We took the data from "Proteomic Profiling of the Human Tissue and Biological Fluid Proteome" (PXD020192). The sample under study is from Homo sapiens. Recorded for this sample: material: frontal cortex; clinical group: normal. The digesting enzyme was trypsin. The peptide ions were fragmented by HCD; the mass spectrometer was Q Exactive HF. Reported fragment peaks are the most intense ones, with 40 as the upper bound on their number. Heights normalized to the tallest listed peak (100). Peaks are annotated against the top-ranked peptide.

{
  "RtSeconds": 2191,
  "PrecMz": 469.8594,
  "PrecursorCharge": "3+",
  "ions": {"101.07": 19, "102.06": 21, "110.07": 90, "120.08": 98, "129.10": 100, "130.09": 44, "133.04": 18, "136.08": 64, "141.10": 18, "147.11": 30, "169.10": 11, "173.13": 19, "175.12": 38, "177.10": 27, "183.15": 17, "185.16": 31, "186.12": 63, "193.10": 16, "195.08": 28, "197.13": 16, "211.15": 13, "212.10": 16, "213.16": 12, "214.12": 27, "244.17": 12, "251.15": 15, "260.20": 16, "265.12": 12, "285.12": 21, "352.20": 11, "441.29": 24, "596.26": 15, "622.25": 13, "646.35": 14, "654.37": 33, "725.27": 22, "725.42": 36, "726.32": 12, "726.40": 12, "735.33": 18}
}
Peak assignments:
y2+ +HE 285.12
imm. E 102.06
imm. H 110.07
imm. F 120.08
imm. C(cam) 133.04
Sequence: TTAC(+57.02)HEFFEHE (speculative)
Measured neutral mass: 1406.556 Da